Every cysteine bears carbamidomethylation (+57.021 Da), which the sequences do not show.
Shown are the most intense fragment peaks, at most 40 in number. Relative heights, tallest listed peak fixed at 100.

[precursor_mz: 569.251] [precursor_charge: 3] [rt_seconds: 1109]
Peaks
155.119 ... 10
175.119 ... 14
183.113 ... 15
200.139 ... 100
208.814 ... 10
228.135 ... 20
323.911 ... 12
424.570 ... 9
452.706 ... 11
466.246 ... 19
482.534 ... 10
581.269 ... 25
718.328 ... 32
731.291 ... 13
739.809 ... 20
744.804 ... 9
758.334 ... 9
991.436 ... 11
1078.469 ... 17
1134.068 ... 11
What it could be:
* NIGNNDSSWHDQYR (almost certain, 99%)
Modifications: none | Elemental formula: C71H100N24O26 | Calculated monoisotopic mass: 1704.7241 Da | Share of listed intensity explained: 75% | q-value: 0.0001 | Neutral mass: 1704.731 Da | Order taken from the database: N1-I2, G3-D6, Q12-Y13
Explained peaks: 175.119 is y1 +R | 466.246 is y3 +QY | 581.269 is y4 +D | 718.328 is y5 +H | 452.706 is y6²⁺ +W | 991.436 is y7 +S | 1078.469 is y8 +S | 739.809 is y12²⁺ | 228.135 is b2 +NI | 731.291 is y12-NH3²⁺ | 200.139 is a2

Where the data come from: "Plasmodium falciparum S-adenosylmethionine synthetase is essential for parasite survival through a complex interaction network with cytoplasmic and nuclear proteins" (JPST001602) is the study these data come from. Recorded for this sample: organism: Plasmodium falciparum; strain: NF54; extract: streptavidin pull-down of biotinylated proteins; method: nanoLC-MS/MS Orbitrap Exploris 480 DDA positive mode. The digesting enzyme was trypsin. Fragmentation = HCD.